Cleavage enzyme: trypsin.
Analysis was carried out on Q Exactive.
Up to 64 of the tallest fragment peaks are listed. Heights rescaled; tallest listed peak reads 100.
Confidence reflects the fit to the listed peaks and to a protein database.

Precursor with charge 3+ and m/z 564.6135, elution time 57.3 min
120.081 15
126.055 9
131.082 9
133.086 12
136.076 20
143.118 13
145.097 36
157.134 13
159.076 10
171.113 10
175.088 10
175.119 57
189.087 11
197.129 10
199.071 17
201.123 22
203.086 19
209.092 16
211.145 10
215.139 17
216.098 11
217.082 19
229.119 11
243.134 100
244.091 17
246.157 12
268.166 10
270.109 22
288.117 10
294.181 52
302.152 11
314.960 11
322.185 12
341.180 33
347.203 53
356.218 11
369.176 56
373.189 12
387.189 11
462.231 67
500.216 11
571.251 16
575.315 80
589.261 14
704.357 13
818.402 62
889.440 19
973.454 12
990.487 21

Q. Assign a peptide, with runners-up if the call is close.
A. ESAVMAITANELDTAR - 0.99

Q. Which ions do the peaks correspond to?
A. 131.08 [int(SA-CO)], 143.12 [int(AV-CO)], 159.08 [int(SA)], 171.11 [int(AV)], 175.09 [int(MA-CO)], 175.12 [y(1)], 189.09 [a(2)], 197.13 [int(IT-H2O)], 199.07 [b(2)-H2O], 201.12 [int(LD-CO)], 203.09 [int(MA)], 215.14 [int(IT)], 216.10 [int(NE-CO)], 217.08 [b(2)], 229.12 [int(LD)], 243.13 [int(EL)], 244.09 [int(NE)], 246.16 [y(2)], 270.11 [b(3)-H2O], 288.12 [b(3)], 302.15 [int(AVM)], 347.20 [y(3)], 369.18 [b(4)-H2O], 373.19 [int(AVMA)], 387.19 [b(4)], 462.23 [y(4)], 500.22 [b(5)-H2O], 571.25 [b(6)-H2O], 575.32 [y(5)], 589.26 [b(6)], 704.36 [y(6)], 818.40 [y(7)], 889.44 [y(8)], 973.45 [y(9)-NH3], 990.49 [y(9)]